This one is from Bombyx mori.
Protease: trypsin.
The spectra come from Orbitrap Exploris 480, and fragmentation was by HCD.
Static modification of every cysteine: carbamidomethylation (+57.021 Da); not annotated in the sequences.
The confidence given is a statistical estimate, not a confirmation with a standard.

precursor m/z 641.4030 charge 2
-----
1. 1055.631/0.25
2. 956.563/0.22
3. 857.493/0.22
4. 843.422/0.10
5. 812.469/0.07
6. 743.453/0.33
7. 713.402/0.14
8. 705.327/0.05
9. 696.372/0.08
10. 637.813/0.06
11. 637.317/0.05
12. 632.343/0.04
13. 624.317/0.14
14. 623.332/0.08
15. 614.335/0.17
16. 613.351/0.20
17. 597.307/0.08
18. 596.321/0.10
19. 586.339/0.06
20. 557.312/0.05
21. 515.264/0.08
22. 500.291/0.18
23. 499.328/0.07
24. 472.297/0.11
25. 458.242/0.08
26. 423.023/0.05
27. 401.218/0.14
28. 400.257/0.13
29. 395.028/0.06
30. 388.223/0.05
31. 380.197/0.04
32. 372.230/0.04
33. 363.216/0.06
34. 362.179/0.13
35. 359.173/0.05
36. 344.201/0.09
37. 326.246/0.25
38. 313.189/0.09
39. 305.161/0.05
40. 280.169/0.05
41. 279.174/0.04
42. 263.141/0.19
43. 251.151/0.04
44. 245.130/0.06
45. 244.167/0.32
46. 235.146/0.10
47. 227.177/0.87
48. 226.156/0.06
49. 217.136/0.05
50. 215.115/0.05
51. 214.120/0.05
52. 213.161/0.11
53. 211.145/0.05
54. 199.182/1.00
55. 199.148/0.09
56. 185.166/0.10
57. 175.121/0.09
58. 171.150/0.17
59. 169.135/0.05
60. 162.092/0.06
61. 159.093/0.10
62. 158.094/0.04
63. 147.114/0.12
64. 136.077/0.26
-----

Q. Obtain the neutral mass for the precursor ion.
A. The calculation (m/z − 1.00728) × 2 returns 1280.791 Da.

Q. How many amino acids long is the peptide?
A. The peptide has 12 residues.

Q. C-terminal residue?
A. Lysine, K.

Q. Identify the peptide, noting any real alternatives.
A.
  IIVVNPFVGVPK, almost certain, 99%

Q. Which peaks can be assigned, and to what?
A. 147.114: y1 +K, 244.167: y2 +P, 400.257: y4 +GV, 499.328: y5 +V, 743.453: y7 +PF, 372.230: y7(2+), 857.493: y8 +N, 956.563: y9 +V, 1055.631: y10 +V, 227.177: b2 +II, 326.246: b3 +V, 226.156: y2-18, 199.182: a2, 185.166: internal-IV-28, 213.161: internal-IV, 214.120: internal-VN, 217.136: internal-PF-28, 245.130: internal-PF, 313.189: internal-VVN, 344.201: internal-PFV, 359.173: internal-NPF, 401.218: internal-PFVG, 458.242: internal-VNPF, 500.291: internal-PFVGV

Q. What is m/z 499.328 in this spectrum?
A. The peak at m/z 499.328 is y5: the last 5 residues (VGVPK), charge 1+.

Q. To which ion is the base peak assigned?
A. The ion at m/z 199.182 is a2, corresponding to the first 2 residues (II), charge 1+, minus CO.

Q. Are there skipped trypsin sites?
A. Missed cleavages: none.

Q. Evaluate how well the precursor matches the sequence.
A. We calculate m/z 641.4001, so the error is +4.5 ppm.